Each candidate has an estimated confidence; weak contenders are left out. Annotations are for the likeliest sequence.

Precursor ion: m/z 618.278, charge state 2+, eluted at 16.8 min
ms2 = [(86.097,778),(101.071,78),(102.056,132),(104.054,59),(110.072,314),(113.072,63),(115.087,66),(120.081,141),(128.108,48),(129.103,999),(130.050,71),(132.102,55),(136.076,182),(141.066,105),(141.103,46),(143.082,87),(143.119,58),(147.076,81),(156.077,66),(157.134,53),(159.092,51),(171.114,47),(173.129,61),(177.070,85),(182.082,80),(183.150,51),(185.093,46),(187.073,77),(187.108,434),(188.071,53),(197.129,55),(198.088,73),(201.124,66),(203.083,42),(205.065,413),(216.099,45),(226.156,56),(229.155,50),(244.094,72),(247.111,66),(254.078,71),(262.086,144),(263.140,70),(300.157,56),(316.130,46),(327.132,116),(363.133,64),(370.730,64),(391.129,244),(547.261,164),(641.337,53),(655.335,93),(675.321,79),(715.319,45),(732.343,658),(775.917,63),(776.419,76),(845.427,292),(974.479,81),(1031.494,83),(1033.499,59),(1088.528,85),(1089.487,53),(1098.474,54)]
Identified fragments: [(547.261, "y4"), (675.321, "y5"), (732.343, "y6"), (845.427, "y7"), (974.479, "y8"), (1031.494, "y9"), (205.065, "b2"), (262.086, "b3"), (391.129, "b4"), (316.130, "y2-H2O"), (715.319, "y6-NH3"), (141.066, "b2-CH4SO"), (198.088, "b3-CH4SO"), (327.132, "b4-CH4SO"), (177.070, "a2"), (363.133, "a4"), (143.119, "IG-CO internal"), (171.114, "IG internal"), (187.073, "GE internal"), (244.094, "GGE internal"), (300.157, "GEI internal"), (86.097, "immonium L/I"), (101.071, "immonium Q"), (102.056, "immonium E"), (104.054, "immonium M"), (159.092, "immonium W")]
Likeliest peptide: M[+15.9949]GGEIGQGREW
Assignment confidence: secure
Formula: C51H78N16O18S; Monoisotopic mass: 1234.5401 Da; Backbone bonds with an ion: 6 of 10; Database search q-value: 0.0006; Protein's organism: Nitrospira moscoviensis; Observed mass: 1234.541 Da

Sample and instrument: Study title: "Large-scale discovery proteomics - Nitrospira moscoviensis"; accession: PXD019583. The sample derives from Nitrospira moscoviensis. Sample conditions: strain: M-1; genome: NZ_CP011801.1; material: cells; medium: NOB mineral salts medium with nitrite; setting: membrane bioreactor, steady state; extract: membrane protein fraction (DDM solubilised). Protease for the digest: chymotrypsin. Spectrometer: Q Exactive.